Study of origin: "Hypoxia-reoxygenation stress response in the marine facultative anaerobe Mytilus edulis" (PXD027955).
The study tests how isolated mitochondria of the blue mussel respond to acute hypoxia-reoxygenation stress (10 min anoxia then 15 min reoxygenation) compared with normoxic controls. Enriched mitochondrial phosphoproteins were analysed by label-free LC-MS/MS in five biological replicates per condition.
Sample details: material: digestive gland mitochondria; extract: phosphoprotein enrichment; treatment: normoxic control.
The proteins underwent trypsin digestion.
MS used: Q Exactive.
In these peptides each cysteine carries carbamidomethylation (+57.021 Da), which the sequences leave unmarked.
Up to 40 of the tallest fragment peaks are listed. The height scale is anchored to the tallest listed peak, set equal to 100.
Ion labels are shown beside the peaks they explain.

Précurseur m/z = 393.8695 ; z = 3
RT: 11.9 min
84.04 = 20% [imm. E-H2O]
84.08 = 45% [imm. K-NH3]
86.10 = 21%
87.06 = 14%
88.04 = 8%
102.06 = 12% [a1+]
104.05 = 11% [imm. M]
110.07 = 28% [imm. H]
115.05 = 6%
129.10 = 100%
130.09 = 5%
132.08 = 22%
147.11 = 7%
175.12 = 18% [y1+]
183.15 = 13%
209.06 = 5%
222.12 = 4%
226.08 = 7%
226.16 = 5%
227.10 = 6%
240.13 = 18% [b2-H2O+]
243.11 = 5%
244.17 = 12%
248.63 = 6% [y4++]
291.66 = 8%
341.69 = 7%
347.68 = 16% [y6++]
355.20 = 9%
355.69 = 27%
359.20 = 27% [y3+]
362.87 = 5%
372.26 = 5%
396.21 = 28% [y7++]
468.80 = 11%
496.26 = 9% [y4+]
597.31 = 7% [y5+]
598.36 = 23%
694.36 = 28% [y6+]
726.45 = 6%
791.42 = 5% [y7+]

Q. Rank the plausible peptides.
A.
- EKMPPTHPSR (0.99)

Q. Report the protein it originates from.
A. YWHAB_Q_Z (MEDL_42393, A0A8S3TGS3), residues 166 to 175.

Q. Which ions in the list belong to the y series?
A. y1, y3, y4, y5, y6 and y7.